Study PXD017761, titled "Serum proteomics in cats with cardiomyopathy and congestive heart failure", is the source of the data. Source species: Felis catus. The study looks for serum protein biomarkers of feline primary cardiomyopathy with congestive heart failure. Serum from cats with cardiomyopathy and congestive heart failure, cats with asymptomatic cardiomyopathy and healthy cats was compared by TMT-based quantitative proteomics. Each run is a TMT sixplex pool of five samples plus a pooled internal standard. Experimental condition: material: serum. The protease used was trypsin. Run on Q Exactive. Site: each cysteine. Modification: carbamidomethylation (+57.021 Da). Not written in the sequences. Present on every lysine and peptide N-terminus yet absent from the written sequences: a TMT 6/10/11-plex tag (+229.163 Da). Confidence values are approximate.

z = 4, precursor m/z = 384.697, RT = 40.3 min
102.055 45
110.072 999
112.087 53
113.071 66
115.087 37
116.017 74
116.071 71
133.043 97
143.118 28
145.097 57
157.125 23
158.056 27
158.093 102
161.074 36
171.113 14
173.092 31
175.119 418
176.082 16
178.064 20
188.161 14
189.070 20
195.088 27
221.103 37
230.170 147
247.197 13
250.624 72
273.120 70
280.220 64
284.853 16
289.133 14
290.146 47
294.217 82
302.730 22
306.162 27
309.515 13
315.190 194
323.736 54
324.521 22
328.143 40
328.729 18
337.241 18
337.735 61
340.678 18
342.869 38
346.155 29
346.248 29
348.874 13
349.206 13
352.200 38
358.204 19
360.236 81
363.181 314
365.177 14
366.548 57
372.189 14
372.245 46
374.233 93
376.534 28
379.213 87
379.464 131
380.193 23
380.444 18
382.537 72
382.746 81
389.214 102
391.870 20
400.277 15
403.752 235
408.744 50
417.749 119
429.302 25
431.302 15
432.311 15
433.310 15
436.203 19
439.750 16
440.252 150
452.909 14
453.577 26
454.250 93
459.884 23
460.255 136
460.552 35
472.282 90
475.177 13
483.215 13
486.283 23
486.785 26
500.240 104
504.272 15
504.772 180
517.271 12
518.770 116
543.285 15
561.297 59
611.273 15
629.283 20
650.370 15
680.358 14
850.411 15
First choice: KCCEHGMR (99%)
Share of listed intensity explained: 47%
Fragment matches: 102.055 -> immonium E, 110.072 -> immonium H, 112.087 -> immonium R-NH3, 133.043 -> immonium C(cam), 158.093 -> y1-NH3+, 161.074 -> int. GM-CO, 175.119 -> y1+, 189.070 -> int. GM, 195.088 -> int. HG, 230.170 -> whole tag, 250.624 -> y4++, 289.133 -> y2-NH3+, 294.217 -> b1++, 306.162 -> y2+, 346.155 -> y3-NH3+, 363.181 -> y3+, 374.233 -> b2++, 380.193 -> prec-H2O++++, 380.444 -> prec-NH3++++, 391.870 -> b5+++, 454.250 -> b3++, 475.177 -> y7++, 483.215 -> y4-NH3+, 500.240 -> y4+, 518.770 -> b4++, 611.273 -> y5-H2O+, 629.283 -> y5+